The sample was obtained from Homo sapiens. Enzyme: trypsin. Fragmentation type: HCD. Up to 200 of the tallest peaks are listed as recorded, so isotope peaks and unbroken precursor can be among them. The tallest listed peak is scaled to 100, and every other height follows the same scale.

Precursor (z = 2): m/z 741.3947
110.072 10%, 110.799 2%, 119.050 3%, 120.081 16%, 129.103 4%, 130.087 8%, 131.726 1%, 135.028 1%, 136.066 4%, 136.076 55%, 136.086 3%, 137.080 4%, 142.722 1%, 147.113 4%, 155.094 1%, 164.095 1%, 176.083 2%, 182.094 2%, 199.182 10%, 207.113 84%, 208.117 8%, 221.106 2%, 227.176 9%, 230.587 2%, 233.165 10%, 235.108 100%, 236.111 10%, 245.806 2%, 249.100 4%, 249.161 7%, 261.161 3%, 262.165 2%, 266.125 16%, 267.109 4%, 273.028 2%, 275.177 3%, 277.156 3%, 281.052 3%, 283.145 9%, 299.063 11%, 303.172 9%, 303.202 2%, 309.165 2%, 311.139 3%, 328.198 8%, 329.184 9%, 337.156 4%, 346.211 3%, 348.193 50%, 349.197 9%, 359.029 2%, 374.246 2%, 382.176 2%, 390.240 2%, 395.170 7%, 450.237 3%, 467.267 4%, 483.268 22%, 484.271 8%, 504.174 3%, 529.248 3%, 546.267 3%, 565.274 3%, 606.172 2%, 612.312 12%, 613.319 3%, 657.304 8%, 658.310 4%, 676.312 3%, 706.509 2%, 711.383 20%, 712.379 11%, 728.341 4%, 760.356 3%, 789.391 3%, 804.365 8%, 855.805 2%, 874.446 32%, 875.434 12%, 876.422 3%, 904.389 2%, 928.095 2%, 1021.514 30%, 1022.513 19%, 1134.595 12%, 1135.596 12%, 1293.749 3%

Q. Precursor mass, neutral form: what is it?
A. Taking the proton mass 1.00728 off the m/z and then multiplying by 2 gives 1480.775 Da.

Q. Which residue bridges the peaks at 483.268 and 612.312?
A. The spacing of 129.044 matches glutamate (E), whose residue mass is 129.043.

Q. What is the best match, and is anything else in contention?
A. AYILFYVEHQAK, 0.99

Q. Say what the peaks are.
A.
147.113,y1
346.211,y3
483.268,y4
612.312,y5
711.383,y6
874.446,y7
1021.514,y8
1134.595,y9
235.108,b2
348.193,b3
129.103,y1-H2O
130.087,y1-NH3
328.198,y3-H2O
329.184,y3-NH3
207.113,a2
199.182,IL-CO internal
227.176,IL internal
233.165,LF-CO internal
249.100,EH-H2O internal
249.161,YI-CO internal
261.161,LF internal
266.125,HQ internal
267.109,EH internal
277.156,YI internal
283.145,FY-CO internal
311.139,FY internal
374.246,ILF internal
390.240,YIL internal
395.170,EHQ internal
110.072,Imm-H
120.081,Imm-F
136.076,Imm-Y
137.080,Imm-Y M+1
208.117,a2 M+1
236.111,b2 M+1
349.197,b3 M+1
484.271,y4 M+1
613.319,y5 M+1
712.379,y6 M+1
1022.513,y8 M+1
1135.596,y9 M+1